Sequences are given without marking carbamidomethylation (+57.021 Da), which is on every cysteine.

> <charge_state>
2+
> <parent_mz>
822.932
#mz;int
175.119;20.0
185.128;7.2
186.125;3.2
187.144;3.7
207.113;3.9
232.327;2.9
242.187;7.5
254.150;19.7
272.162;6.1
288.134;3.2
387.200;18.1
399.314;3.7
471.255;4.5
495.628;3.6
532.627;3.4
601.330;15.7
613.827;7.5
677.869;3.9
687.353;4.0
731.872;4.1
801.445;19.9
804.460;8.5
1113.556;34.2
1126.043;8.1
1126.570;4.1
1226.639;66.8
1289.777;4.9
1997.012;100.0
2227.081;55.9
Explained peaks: y1 175.119 | y3 387.200 | y5 601.330 | y7 801.445 | y11 1226.639 | y11(2+) 613.827 | y12(2+) 687.353 | b2 185.128 | b3 272.162 | b3-H2O 254.150
Best match: LASFPDNVSITLPDR
Reliability: high, 99%
Modified residues: none | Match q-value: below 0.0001 | Protein's organism: Nitrososphaera viennensis | Observed mass: 1643.849 Da

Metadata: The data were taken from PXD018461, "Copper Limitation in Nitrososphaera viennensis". Sampled organism(s): Nitrososphaera viennensis EN76. The sample: strain: EN76; material: cells; treatment: copper limitation (TETA chelator); time: 13 days; extract: TRIzol protein extract. The peptides come from proteins digested with trypsin. Measurements were performed with Q Exactive Plus as the instrument. Fragment m/z values are singly charged equivalents where a charge could be assigned, and as recorded otherwise.